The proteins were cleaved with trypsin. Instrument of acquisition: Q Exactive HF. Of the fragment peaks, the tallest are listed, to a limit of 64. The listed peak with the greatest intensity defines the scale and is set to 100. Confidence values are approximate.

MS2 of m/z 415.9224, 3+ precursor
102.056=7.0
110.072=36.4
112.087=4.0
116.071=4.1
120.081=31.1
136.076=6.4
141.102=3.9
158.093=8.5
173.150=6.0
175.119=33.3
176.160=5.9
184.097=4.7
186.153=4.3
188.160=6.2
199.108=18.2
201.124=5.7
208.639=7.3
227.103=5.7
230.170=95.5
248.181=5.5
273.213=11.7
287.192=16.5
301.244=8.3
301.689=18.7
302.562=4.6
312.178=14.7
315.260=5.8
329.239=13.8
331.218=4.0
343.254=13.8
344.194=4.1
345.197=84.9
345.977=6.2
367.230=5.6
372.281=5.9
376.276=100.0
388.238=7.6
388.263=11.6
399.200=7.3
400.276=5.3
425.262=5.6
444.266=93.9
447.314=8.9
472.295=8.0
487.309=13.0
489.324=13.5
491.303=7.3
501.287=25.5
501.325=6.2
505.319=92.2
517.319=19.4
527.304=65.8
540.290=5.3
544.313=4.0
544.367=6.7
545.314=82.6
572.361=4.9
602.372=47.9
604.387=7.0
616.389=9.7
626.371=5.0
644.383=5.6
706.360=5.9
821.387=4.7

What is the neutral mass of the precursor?
M = (m/z − 1.00728) × 3 = 1244.745 Da.

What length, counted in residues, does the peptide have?
Length: 7 residues.

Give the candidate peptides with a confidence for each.
[TMT6plex]-DVTVPEK[TMT6plex] (very high)

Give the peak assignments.
102.056 = imm E, 199.108 = PE-CO internal, 201.124 = VT internal, 227.103 = PE internal, 230.170 = tag ion, 301.689 = y3 2+, 345.197 = b1, 376.276 = y1, 444.266 = b2, 487.309 = y2-H2O, 505.319 = y2, 517.319 = a3, 527.304 = b3-H2O, 545.314 = b3, 602.372 = y3, 616.389 = a4, 626.371 = b4-H2O, 644.383 = b4
Likely also present: [TMT6plex]-VDFDDIHR (3+, m/z 415.89): 175.119 = y1, 312.178 = y2, 425.262 = y3, 540.290 = y4, 706.360 = b4, 821.387 = b5